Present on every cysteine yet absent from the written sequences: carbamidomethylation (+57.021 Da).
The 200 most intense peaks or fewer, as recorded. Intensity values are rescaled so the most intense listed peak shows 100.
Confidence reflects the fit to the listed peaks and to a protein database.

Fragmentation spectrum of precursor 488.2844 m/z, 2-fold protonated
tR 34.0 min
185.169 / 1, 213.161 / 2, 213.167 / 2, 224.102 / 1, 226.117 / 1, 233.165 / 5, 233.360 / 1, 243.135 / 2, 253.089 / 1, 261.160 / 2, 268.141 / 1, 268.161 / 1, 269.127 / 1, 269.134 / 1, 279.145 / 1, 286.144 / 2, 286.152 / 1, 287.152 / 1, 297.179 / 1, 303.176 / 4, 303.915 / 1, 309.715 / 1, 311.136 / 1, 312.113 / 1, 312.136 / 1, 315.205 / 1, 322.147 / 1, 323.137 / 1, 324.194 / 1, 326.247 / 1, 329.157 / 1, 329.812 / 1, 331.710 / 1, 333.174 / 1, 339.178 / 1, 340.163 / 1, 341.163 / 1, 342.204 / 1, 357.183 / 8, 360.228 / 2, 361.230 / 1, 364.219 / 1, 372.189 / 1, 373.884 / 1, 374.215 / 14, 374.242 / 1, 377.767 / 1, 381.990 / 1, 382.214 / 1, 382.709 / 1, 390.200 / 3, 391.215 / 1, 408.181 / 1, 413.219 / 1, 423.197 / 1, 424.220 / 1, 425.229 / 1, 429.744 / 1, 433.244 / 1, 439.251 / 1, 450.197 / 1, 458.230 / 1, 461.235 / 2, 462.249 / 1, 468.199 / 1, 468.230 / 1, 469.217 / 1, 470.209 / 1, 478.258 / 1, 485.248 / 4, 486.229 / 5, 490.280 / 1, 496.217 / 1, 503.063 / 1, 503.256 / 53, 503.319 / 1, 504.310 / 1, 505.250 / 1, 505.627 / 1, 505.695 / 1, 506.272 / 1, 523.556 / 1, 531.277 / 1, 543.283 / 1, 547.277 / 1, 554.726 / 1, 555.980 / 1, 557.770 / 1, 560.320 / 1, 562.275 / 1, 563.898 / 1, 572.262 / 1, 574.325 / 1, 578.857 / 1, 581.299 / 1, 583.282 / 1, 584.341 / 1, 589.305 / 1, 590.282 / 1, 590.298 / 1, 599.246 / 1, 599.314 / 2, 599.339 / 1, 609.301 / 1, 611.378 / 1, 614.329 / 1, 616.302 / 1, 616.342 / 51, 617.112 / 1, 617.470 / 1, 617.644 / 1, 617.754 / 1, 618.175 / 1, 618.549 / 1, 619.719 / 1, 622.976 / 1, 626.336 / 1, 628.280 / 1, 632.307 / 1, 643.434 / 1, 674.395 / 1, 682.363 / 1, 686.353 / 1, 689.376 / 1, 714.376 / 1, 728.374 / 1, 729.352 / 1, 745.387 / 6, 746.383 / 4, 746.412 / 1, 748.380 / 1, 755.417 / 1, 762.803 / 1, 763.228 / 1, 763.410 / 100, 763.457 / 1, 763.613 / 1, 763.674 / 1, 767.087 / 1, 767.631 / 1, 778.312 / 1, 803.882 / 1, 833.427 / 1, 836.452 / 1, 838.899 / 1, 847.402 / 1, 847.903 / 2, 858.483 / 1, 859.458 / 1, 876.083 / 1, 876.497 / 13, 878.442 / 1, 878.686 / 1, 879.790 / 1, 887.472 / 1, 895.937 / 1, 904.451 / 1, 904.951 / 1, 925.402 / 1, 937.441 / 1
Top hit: VLFIEAQR, probability 0.99
Formula: C45H74N12O12; Mass error: -0.7 ppm; Bond coverage: 6 of 7; Source protein: DEAD-box ATP-dependent RNA helicase RhpA (CCNA_00878, A0A0H3C5T6); Precursor neutral mass: 974.554 Da; Residues the ladder does not order: Q7-R8
Marked peaks: y2 = 303.18; y3 = 374.22; y4 = 503.26; y5 = 616.34; y6 = 763.41; y6²⁺ = 382.21; y7 = 876.50; b2 = 213.16; b3 = 360.23; y2-NH3 = 286.15; y3-NH3 = 357.18; y4-H2O = 485.25; y4-NH3 = 486.23; y5-NH3 = 599.31; y7-H2O = 858.48; y7-NH3 = 859.46; y7-H2O²⁺ = 429.74; b5-H2O = 584.34; a2 = 185.17; internal LF-CO = 233.17; internal IE = 243.14; internal LF = 261.16; internal FIE-H2O = 372.19; internal LFI = 374.24; internal FIE = 390.20; b3 M+1 = 361.23

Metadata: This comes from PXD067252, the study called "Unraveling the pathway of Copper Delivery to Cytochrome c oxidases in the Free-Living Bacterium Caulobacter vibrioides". This sample is of Caulobacter vibrioides NA1000 origin. Conditions of this sample: strain: NA1000; material: whole cells. Peptides were produced with trypsin as the protease. Acquisition instrument: timsTOF Pro.